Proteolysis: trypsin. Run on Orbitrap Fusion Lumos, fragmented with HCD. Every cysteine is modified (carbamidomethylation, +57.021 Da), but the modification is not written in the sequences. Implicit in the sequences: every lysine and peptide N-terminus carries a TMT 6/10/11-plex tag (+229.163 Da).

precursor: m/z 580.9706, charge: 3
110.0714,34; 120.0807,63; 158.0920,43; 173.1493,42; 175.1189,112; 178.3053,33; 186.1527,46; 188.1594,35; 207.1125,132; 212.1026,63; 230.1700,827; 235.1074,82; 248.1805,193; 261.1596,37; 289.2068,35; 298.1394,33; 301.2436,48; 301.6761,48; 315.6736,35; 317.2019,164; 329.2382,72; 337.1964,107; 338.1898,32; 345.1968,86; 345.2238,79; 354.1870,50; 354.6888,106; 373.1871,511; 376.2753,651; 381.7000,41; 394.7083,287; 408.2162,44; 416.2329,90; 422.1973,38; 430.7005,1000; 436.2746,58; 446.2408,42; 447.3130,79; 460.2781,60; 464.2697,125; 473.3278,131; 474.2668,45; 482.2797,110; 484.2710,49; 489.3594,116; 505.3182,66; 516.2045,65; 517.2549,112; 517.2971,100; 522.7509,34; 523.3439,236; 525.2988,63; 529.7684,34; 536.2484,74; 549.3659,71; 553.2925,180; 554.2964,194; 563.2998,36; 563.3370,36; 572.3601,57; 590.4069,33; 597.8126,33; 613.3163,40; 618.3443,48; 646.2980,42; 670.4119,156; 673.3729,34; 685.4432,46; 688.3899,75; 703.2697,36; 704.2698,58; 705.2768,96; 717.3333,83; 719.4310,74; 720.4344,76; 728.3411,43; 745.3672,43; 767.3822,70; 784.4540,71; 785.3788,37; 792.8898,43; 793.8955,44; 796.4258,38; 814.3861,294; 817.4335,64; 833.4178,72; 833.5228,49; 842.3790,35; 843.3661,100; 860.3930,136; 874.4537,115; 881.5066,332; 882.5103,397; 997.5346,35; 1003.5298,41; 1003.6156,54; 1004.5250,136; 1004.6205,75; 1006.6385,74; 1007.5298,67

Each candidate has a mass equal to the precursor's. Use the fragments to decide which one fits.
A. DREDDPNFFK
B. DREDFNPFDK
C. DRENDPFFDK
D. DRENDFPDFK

Choice A (DREDDPNFFK).

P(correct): 0.99
Identified fragments: 120.0807 F immonium | 230.1700 whole tag | 315.6736 b3++ | 317.2019 a1 | 345.1968 b1 | 373.1871 b4++ | 376.2753 y1 | 430.7005 b5++ | 484.2710 b2-NH3 | 516.2045 int(REDD) | 523.3439 y2 | 536.2484 b7++ | 613.3163 b3-NH3 | 670.4119 y3 | 728.3411 b4-NH3 | 745.3672 b4 | 784.4540 y4 | 842.3790 b5-H2O | 843.3661 b5-NH3 | 860.3930 b5 | 881.5066 y5